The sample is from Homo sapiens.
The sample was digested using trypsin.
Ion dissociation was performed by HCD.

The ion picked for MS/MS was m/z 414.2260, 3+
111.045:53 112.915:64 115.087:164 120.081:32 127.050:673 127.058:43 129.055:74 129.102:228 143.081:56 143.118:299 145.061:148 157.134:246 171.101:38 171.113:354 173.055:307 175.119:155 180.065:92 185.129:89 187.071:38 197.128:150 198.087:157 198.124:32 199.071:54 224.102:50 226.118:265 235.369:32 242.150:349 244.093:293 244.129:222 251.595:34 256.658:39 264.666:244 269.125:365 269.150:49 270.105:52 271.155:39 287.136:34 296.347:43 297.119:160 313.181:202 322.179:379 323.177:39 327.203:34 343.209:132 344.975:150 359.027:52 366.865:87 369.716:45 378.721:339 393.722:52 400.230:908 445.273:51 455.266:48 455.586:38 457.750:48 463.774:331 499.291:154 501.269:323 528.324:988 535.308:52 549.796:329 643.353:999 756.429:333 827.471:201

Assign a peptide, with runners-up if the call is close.
GDAAVALN[Deamidated]KGPAR
Est. probability: 99%
Also possible: none found

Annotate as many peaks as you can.
| m/z | ion |
|---|---|
| 643.35 | y6 |
| 528.32 | y5 |
| 400.23 | y4 |
| 322.18 | y6(2+) |
| 171.11 | int. AV |
| 242.15 | int. AAV |
| 378.72 | y7(2+) |
| 756.43 | y7 |
| 463.77 | y9(2+) |
| 173.06 | b2 |
| 143.12 | int. AV-CO |
| 244.09 | b3 |
| 226.12 | int. GPA |
| 157.13 | int. AL-CO |
| 264.67 | y5(2+) |
| 244.13 | int. N[Deamidated]K |
| 827.47 | y8 |
| 115.09 | int. AA-CO |
| 297.12 | b4-H2O |
| 175.12 | y1 |
| 499.29 | y10(2+) |
| 145.06 | a2 |
| 343.21 | y3 |
| 185.13 | int. AL |
| 143.08 | int. AA |
| 455.27 | y9-NH3(2+) |
| 187.07 | int. DA |